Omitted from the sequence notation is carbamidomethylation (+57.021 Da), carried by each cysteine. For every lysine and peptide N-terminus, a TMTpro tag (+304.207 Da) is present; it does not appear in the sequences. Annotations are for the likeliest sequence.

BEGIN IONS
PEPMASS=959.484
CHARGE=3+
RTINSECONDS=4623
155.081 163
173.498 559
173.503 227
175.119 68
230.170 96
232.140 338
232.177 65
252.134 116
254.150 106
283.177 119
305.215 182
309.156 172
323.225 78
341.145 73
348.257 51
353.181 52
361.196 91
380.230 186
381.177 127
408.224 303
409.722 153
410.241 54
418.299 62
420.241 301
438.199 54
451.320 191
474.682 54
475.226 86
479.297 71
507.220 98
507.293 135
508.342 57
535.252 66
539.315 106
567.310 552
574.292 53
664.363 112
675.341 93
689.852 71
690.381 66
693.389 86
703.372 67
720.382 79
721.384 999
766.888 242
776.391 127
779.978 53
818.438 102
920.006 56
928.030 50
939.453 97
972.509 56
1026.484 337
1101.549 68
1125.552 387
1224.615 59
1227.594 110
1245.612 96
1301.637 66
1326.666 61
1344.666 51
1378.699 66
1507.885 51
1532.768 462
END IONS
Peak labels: y1 = 175.119, y2 = 232.140, y4 = 475.226, y5 = 574.292, y6 = 675.341, y7 = 776.391, y8 = 939.453, y9 = 1026.484, y10 = 1125.552, y11 = 1224.615, y13 = 1378.699, y13++ = 689.852, y15 = 1532.768, y15++ = 766.888, b1 = 420.241, b2 = 567.310, b3 = 664.363, b4 = 721.384, b5 = 818.438, b7 = 972.509, b8 = 1101.549, b10 = 1245.612, b11 = 1344.666, b4-H2O = 703.372, b10-H2O = 1227.594, b11-H2O = 1326.666, a2 = 539.315, a4 = 693.389, internal PG = 155.081, internal PGP = 252.134, internal VPG = 254.150, internal GPPG = 309.156, internal PGEG = 341.145, internal PPGE = 381.177, internal PGPGV = 408.224, internal PPGEG = 438.199, internal PGPGVV = 507.293, internal PGPPGE = 535.252, intact tag = 305.215
Call: DFPGPPGEGSVPGPGVVSYTTVQDGR
Estimated confidence: almost certain, 99%
Modified residues: only the fixed ones; Molecular formula: C121[13C]7H195N31[15N]2O42; Protein: Erythrocyte membrane protein band 4.1-like 2 (Epb41l2, A0A0G2K162); Observed mass: 2875.430 Da; Order taken from the database: P6-G7, G9-S10, P12-G13, P14-G15, Q23-D24

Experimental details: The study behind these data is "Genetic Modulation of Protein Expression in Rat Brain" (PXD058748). The sample material stems from Rattus norvegicus. Conditions of this sample: material: whole brain. Proteolysis was carried out with trypsin. Tandem mass spectra were obtained on Orbitrap Fusion by means of HCD fragmentation.